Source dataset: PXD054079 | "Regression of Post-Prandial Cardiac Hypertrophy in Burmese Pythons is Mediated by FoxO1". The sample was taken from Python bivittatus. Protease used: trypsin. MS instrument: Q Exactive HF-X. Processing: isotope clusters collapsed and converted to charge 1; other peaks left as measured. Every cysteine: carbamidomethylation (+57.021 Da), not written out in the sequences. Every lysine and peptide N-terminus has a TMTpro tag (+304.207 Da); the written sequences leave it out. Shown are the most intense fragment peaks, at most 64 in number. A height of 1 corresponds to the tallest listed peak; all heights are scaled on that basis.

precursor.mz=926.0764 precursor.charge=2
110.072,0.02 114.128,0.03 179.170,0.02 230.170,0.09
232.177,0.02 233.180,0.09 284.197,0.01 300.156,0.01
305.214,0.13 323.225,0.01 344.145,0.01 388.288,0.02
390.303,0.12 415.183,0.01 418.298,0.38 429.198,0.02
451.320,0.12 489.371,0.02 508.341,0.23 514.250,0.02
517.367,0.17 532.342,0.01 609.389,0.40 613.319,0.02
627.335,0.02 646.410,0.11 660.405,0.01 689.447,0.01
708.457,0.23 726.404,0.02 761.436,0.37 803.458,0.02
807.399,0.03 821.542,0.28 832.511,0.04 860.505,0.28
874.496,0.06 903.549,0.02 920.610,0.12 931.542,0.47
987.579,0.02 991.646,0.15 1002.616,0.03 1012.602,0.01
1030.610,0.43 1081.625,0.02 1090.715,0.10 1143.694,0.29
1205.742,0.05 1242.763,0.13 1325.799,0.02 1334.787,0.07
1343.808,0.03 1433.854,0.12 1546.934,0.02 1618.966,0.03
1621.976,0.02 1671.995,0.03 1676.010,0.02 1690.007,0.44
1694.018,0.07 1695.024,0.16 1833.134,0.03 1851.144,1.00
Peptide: IVEDVAVLVTGK
Estimated confidence: 99%
Chemical formula: C72[13C]14H149N15[15N]4O24 | Mass error: +0.5 ppm | Matched intensity: 81% | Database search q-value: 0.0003 | Protein match: Nestin (NES, A0A9F2R6X5) | Species: Python bivittatus | Measured neutral mass: 1850.138 Da
Fragment matches: {"parent": 1851.144, "b_6": 931.542, "b_7": 1030.610, "y_3": 609.389, "b_1": 418.298, "b_4": 761.436, "b_8": 1143.694, "b_5": 860.505, "y_5": 821.542, "y_4": 708.457, "y_2": 508.341, "b_2": 517.367, "y_7": 991.646, "b_9": 1242.763, "cleaved tag": 305.214, "y_1": 451.320, "y_6": 920.610, "a_1": 390.303, "y_11": 1433.854, "b_3": 646.410, "y_8": 1090.715, "y_10": 1334.787, "y_9": 1205.742, "a_5": 832.511, "b_10": 1343.808, "a_7": 1002.616, "b_10-H2O": 1325.799, "a_2": 489.371, "a_6": 903.549, "int. VED": 344.145, "int. AVL": 284.197, "int. EDVA": 415.183, "b_7-H2O": 1012.602}